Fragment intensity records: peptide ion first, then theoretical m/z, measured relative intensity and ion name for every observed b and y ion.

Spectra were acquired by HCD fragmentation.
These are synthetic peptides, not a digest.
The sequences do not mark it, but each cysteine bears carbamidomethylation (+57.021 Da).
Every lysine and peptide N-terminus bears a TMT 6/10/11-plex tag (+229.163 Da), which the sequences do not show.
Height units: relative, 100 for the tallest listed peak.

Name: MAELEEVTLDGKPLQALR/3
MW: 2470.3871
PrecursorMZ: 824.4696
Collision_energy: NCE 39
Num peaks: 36
175.119 25 y1
288.203 3 y2
359.240 6 y3
361.211 22 b1
432.248 15 b2
487.299 4 y4
527.850 4 y7++
556.361 100 y8++
561.290 35 b3
600.383 1 y5
613.875 5 y9++
670.417 4 y10++
674.374 22 b4
697.436 29 y6
720.940 7 y11++
770.475 7 y12++
803.417 26 b5
834.996 5 y13++
887.987 12 b12++
899.517 4 y14++
932.460 33 b6
956.059 4 y15++
1020.581 2 y16++
1031.528 12 b7
1056.099 4 y17++
1057.084 6 b15++
1092.603 2 b16++
1111.715 17 y8
1132.576 6 b8
1149.145 5 b17++
1226.742 7 y9
1339.826 4 y10
1360.687 12 b10
1417.708 1 b11
1440.874 6 y11
1539.942 2 y12

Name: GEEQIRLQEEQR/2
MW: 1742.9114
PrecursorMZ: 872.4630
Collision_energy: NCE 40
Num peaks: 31
175.119 70 y1
287.192 14 b1
303.178 100 y2
416.234 29 b2
432.220 28 y3
471.764 9 b6++
479.757 2 y7++
536.299 2 y8++
545.277 37 b3
561.263 7 y4
592.335 6 b8++
600.328 13 y9++
656.857 11 b9++
664.849 22 y10++
673.335 64 b4
689.321 12 y5
721.378 16 b10++
729.371 2 y11++
785.407 29 b11++
786.419 33 b5
802.405 26 y6
942.521 10 b6
958.506 2 y7
1055.605 8 b7
1071.591 2 y8
1183.663 7 b8
1199.649 3 y9
1312.706 19 b9
1328.692 2 y10
1441.748 16 b10
1569.807 21 b11

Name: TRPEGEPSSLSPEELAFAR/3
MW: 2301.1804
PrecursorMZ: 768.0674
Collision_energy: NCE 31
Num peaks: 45
175.119 22 y1
244.163 3 b2++
246.156 5 y2
331.218 2 b1
357.211 19 b4++
385.722 5 b5++
393.224 7 y3
450.243 70 b6++
464.262 15 y4
466.745 39 y8++
487.319 4 b2
498.769 13 b7++
510.261 10 y9++
542.285 18 b8++
577.346 20 y5
585.801 52 b9++
642.343 54 b10++
685.859 91 b11++
702.362 3 y13++
706.388 30 y6
713.414 4 b4
734.386 2 b12++
770.436 2 b5
798.907 15 b13++
835.431 20 y7
863.428 31 b14++
899.478 16 b6
908.442 1 y17++
919.970 10 b15++
932.484 100 y8
955.489 13 b16++
986.492 2 y18++
1019.516 50 y9
1029.023 3 b17++
1064.542 5 b18++
1083.563 3 b8
1132.600 11 y10
1170.595 9 b9
1219.632 8 y11
1283.679 5 b10
1306.664 6 y12
1370.711 10 b11
1403.717 18 y13
1589.781 3 y15
1815.876 1 y17

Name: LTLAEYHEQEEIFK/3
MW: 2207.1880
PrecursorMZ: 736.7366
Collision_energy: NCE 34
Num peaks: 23
343.254 14 b1
376.276 48 y1
444.302 10 b2
523.344 79 y2
529.298 42 b7++
557.386 16 b3
593.819 59 b8++
628.423 29 b4
636.428 34 y3
644.840 16 y8++
657.848 31 b9++
722.370 32 b10++
726.372 7 y9++
757.466 100 b5
765.471 35 y4
786.891 33 b11++
843.433 7 b12++
894.513 31 y5
920.529 68 b6
1022.572 21 y6
1057.588 7 b7
1151.615 16 y7
1186.631 3 b8

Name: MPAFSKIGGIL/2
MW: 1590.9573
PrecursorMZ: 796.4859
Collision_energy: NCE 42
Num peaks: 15
361.211 100 b1
458.263 7 b2
529.301 14 b3
560.833 14 b6++
617.375 4 b7++
645.886 6 b8++
674.397 12 b9++
676.369 10 b4
730.939 2 b10++
763.401 6 b5
829.571 8 y6
916.603 10 y7
1063.671 6 y8
1134.708 5 y9
1231.761 22 y10

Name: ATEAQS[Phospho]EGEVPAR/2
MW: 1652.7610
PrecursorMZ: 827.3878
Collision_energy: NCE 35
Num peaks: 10
175.119 93 y1
301.207 65 b1
343.209 99 y3
402.255 32 b2
442.277 100 y4
531.298 76 b3
602.335 42 b4
628.341 51 y6
730.393 37 b5
757.384 42 y7

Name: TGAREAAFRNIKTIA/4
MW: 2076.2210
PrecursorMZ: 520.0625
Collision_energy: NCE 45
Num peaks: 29
203.139 17 y2
304.187 3 y3
308.192 67 b4++
331.218 33 b1
372.714 23 b5++
388.239 100 b2
397.226 29 b9+++
408.232 29 b6++
435.240 17 b10+++
443.751 100 b7++
459.276 85 b3
472.935 9 b11+++
517.285 65 b8++
540.325 12 y12+++
564.004 17 y13+++
583.011 12 y14+++
595.336 10 b9++
596.374 36 y8++
625.704 7 b13+++
631.893 36 y9++
652.357 6 b10++
661.445 33 y4
667.411 32 y10++
708.899 43 b11++
731.933 23 y11++
774.529 6 y5
815.457 12 b6
886.494 4 b7
1033.563 4 b8

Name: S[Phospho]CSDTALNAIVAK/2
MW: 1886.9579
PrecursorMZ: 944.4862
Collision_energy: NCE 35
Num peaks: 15
376.276 100 y1
397.169 16 b1
447.313 73 y2
546.381 57 y3
659.465 20 y4
730.502 21 y5
759.258 15 b4
844.545 24 y6
931.343 6 b6
957.629 14 y7
1028.667 11 y8
1044.427 6 b7
1129.714 15 y9
1158.470 5 b8
1229.507 7 b9

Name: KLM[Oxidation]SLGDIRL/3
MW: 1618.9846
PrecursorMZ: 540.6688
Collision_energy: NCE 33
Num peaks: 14
132.102 1 y1
288.203 24 y2
294.218 6 b1++
350.760 3 b2++
401.287 100 y3
424.277 2 b3++
467.793 2 b4++
524.335 1 b5++
573.336 2 y5
587.428 1 b1
610.360 64 b7++
666.902 1 b8++
686.420 1 y6
773.452 1 y7

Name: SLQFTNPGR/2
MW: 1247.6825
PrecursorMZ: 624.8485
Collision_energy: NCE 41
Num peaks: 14
175.119 78 y1
232.140 3 y2
317.202 60 b1
329.193 65 y3
430.286 51 b2
443.236 16 y4
544.284 16 y5
558.345 100 b3
691.352 22 y6
705.413 42 b4
806.461 27 b5
819.411 16 y7
920.504 36 b6
932.495 22 y8